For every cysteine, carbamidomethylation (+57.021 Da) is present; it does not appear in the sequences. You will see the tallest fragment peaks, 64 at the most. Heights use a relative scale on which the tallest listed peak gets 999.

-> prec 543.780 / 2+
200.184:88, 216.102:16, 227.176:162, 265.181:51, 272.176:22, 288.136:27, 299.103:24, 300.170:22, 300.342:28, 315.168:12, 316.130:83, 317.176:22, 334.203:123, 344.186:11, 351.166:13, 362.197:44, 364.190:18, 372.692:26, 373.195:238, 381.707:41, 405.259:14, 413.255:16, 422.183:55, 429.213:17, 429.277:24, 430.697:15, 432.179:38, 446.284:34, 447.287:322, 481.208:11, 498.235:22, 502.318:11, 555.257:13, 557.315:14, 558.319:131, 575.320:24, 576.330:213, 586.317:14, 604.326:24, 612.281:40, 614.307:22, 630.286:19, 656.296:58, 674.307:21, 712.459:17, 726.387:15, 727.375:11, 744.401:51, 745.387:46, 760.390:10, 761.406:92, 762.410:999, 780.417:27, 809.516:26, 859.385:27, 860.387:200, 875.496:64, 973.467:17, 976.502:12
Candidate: LIWEIS(ph)GGK(+4), probability 0.99
Calculated monoisotopic mass: 1085.5460 Da
Bond coverage: 5 of 8
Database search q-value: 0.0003
Protein match: Zinc finger CCCH domain-containing protein 11A (ZC3H11A, O75152)
Location: 776-784
Protein's organism: Homo sapiens
Explained peaks: {"227.176": "b2", "265.181": "y3", "272.176": "IW-28 internal", "288.136": "WE-28 internal", "300.170": "IW internal", "316.130": "WE internal", "334.203": "y4-98", "381.707": "y7-98^2", "413.255": "b3", "422.183": "y7-17^2", "429.213": "IWE internal", "430.697": "y7^2", "432.179": "y4", "447.287": "y5-98", "576.330": "y6-98", "656.296": "y6-18", "674.307": "y6", "762.410": "y7-98", "860.387": "y7", "875.496": "y8-98", "973.467": "y8"}

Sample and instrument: Sample origin: Homo sapiens. Sample conditions: strain: Jurkat (CD22BBz CAR clone) co-incubated with NALM6; material: cells; time: 15 min co-incubation; extract: phosphopeptides (TiO2 and Fe-NTA enrichment); fraction: high pH fraction 11. Proteins were digested with trypsin. How were the spectra acquired? On Q Exactive HF-X, using HCD.